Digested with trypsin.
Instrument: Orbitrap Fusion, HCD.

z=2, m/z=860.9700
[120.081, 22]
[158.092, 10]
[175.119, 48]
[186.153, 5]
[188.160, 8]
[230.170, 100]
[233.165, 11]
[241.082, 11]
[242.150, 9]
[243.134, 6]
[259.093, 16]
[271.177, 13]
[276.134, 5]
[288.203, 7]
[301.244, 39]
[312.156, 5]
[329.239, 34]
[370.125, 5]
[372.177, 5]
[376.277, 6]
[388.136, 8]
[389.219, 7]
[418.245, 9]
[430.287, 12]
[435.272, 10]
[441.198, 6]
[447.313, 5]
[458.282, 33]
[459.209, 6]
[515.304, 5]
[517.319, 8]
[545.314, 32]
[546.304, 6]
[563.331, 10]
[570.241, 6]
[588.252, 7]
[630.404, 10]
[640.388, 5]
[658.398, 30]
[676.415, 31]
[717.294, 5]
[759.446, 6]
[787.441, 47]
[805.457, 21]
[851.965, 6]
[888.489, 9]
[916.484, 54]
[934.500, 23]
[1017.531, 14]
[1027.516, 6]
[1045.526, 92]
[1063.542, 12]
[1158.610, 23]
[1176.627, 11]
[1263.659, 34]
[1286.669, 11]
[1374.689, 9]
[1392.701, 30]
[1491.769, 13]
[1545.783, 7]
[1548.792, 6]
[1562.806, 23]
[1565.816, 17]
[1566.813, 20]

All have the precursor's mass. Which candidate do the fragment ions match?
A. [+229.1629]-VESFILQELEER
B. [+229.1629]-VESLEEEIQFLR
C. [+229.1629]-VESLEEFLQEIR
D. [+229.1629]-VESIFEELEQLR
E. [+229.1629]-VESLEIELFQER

Chosen: B ([+229.1629]-VESLEEEIQFLR). Matched ions (b and y): 9 for A, 20 for B, 14 for C, 14 for D and 11 for E.

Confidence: secure, 99%
Fragment matches:
120.081  Imm-F
158.092  y1-NH3
175.119  y1
230.170  cleaved tag
241.082  int. EE-H2O
242.150  int. IQ
243.134  int. LE
259.093  int. EE
271.177  y2-NH3
276.134  int. QF
288.203  y2
301.244  a1
329.239  b1
370.125  int. EEE-H2O
372.177  int. LEE
388.136  int. EEE
389.219  int. IQF
418.245  y3-NH3
430.287  a2
435.272  y3
458.282  b2
459.209  int. ESLE
517.319  a3
545.314  b3
546.304  y4-NH3
563.331  y4
630.404  a4
640.388  b4-H2O
658.398  b4
676.415  y5
759.446  a5
787.441  b5
805.457  y6
851.965  p-H2O²⁺
888.489  a6
916.484  b6
934.500  y7
1017.531  a7
1027.516  b7-H2O
1045.526  b7
1063.542  y8
1158.610  b8
1176.627  y9
1263.659  y10
1286.669  b9
1374.689  y11-H2O
1392.701  y11